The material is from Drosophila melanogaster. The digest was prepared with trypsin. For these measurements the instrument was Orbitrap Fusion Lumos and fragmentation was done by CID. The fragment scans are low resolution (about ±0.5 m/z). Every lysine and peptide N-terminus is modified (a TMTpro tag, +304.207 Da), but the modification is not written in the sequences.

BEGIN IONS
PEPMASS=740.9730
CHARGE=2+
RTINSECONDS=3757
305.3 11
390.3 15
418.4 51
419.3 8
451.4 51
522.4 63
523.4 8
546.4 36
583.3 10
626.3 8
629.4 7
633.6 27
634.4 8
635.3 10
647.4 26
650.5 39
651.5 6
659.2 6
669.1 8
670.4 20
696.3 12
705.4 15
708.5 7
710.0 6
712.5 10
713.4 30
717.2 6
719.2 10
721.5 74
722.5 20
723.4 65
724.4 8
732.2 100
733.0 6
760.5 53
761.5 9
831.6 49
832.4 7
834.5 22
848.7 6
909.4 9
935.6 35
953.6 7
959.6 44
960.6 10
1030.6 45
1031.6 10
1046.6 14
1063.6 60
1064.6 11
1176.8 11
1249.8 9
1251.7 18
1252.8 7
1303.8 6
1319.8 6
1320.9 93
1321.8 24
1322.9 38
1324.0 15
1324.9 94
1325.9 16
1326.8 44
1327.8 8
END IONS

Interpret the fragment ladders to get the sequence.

The neutral mass of the precursor (m/z 740.9730, 2+) is 1479.931 Da.

y series from the C-terminal end, starting value H2O + H+ (19.018):
y1 451.4: +432.4 = K(+304.21)
y2 522.4: +71.0 = A
y3 650.5: +128.1 = Q
y4 721.5: +71.0 = A
y5 834.5: +113.0 = L/I
y6 935.6: +101.1 = T
y7 1063.6: +128.0 = Q
Remaining mass between the last y ion and MH+: 417.3 = L/I with the terminal +304.21

b fragments, read from the N-terminus, starting with one proton (1.007):
b1 418.4: +417.4 = L/I with the terminal +304.21
b2 546.4: +128.0 = Q
b3 647.4: +101.0 = T
b4 760.5: +113.1 = L/I
b5 831.6: +71.1 = A
b6 959.6: +128.0 = Q
b7 1030.6: +71.0 = A
From the final b ion to the full peptide (MH+, water subtracted): 432.3 = K(+304.21)

Matched to LQTLAQAK, 1479.927 Da calc. The ladders do not distinguish L from I.

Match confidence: 0.99
Fragment ions: 451.4: y(1) | 522.4: y(2) | 650.5: y(3) | 721.5: y(4) | 834.5: y(5) | 935.6: y(6) | 1063.6: y(7) | 418.4: b(1) | 546.4: b(2) | 647.4: b(3) | 760.5: b(4) | 831.6: b(5) | 959.6: b(6) | 1030.6: b(7) | 1046.6: y(7)-NH3 | 629.4: b(3)-H2O | 390.3: a(1) | 732.2: p-H2O^2 | 419.3: b(1) iso1 | 523.4: y(2) iso1 | 651.5: y(3) iso1 | 722.5: y(4) iso1 | 761.5: b(4) iso1 | 832.4: b(5) iso1 | 960.6: b(6) iso1 | 1031.6: b(7) iso1 | 1064.6: y(7) iso1